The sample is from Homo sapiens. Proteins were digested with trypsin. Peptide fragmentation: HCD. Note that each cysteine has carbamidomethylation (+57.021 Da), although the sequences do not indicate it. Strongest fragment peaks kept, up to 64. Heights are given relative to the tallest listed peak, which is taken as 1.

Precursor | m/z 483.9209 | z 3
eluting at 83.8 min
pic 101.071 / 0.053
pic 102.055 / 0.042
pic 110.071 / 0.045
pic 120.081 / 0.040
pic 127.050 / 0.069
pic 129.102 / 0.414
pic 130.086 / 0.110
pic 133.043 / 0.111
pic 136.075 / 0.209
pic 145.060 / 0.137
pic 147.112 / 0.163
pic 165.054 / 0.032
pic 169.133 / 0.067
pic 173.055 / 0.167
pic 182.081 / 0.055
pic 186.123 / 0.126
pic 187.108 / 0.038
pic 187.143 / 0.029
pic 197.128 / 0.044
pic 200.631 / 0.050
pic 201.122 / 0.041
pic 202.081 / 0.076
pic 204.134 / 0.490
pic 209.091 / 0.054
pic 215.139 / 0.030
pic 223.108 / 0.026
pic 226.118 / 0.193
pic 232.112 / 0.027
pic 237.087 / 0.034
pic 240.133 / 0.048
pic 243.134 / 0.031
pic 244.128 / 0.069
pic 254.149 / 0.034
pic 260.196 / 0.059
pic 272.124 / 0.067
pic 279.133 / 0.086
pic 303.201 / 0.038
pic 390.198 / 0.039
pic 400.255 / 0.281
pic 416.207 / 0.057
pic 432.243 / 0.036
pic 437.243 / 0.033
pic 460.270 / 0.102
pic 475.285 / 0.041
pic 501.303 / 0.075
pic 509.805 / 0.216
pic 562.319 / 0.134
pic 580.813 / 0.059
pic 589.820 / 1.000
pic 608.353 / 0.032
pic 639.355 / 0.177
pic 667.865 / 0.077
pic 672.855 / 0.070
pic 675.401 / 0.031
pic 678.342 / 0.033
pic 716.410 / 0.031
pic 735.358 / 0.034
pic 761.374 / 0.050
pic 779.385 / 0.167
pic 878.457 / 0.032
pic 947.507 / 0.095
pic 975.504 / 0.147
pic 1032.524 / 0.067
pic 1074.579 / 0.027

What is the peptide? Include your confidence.
1. DGVCVRVYTPVGK (0.99)

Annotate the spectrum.
129.10 y1-H2O; 130.09 y1-NH3; 133.04 Imm-C(cam); 136.08 Imm-Y; 145.06 a2; 147.11 y1; 169.13 internal PV-CO; 173.06 b2; 186.12 y2-H2O; 187.11 y2-NH3; 197.13 internal PV; 200.63 y4²⁺; 204.13 y2; 244.13 a3; 254.15 internal PVG; 272.12 b3; 303.20 y3; 400.26 y4; 416.21 internal CVR; 460.27 y8²⁺; 501.30 y5; 509.81 y9²⁺; 580.81 y10-H2O²⁺; 589.82 y10²⁺; 639.36 y11²⁺; 667.87 y12²⁺

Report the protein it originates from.
Puromycin-sensitive aminopeptidase (NPEPPS, P55786), residues 262 to 274.

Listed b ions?
b2 and b3.